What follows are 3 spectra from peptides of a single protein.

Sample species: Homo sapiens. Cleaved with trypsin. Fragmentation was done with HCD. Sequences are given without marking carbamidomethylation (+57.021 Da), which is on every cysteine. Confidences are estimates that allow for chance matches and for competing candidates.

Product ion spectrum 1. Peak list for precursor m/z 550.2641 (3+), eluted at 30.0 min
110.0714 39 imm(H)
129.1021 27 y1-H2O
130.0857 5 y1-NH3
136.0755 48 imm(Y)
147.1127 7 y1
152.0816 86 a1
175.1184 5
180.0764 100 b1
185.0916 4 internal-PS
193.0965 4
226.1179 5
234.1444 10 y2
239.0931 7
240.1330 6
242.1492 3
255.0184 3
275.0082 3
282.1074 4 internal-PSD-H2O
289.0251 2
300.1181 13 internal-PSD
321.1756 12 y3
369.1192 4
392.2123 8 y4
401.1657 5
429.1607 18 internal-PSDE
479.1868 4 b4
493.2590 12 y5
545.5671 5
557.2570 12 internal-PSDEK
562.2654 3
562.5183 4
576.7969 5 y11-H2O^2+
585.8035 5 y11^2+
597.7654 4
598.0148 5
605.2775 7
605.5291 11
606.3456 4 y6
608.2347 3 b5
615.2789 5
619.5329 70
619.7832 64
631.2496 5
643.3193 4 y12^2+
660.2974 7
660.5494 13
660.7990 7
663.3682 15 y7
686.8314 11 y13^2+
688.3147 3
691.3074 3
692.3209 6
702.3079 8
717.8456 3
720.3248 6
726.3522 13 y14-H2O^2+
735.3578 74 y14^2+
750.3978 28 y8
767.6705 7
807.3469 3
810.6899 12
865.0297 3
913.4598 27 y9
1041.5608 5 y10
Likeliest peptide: [Acetyl]-HPSDEKYSGLTASSK
Confidence: high, 99%

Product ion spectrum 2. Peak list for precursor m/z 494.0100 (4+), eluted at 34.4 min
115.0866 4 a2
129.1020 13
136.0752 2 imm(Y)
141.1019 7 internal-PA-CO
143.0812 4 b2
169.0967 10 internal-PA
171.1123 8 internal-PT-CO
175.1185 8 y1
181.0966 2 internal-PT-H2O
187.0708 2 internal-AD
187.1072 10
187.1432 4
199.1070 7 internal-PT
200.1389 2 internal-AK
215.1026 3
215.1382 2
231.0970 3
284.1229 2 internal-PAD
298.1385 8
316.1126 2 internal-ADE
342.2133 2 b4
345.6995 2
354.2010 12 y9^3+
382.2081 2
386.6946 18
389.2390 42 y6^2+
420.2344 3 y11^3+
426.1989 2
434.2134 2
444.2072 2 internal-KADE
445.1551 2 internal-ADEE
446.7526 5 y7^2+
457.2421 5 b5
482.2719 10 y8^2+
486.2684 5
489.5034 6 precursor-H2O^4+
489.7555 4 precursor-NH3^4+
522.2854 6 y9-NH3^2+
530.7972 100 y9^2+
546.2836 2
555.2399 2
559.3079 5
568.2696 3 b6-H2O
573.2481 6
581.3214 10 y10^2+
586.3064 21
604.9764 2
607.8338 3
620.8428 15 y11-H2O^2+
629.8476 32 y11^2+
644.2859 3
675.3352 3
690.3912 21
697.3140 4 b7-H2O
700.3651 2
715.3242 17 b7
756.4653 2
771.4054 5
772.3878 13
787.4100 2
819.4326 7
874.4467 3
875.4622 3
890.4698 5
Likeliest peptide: AAKADEEPTPADGRIIYR
Confidence: fairly high, 90%

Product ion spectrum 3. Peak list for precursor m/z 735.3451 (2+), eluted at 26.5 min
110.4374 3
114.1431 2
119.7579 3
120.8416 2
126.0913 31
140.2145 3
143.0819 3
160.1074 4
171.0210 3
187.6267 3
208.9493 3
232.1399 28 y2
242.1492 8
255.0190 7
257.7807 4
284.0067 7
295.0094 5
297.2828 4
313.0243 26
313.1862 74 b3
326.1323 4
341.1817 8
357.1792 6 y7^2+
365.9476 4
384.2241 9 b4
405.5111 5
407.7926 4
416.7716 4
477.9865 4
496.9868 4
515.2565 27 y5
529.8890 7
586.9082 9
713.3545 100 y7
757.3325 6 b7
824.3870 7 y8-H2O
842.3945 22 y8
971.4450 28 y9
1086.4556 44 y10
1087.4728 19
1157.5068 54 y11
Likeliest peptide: [Acetyl]-AAKADEEPTPADGR
Confidence: fairly high, 95%

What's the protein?
Uncharacterized protein KIAA1143 (KIAA1143, Q96AT1).

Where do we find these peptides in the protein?
AAKADEEPTPADGR (81-94), AAKADEEPTPADGRIIYR (81-98), HPSDEKYSGLTASSK (103-117).

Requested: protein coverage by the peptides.
The protein has 154 residues and they cover 33 of them (21%).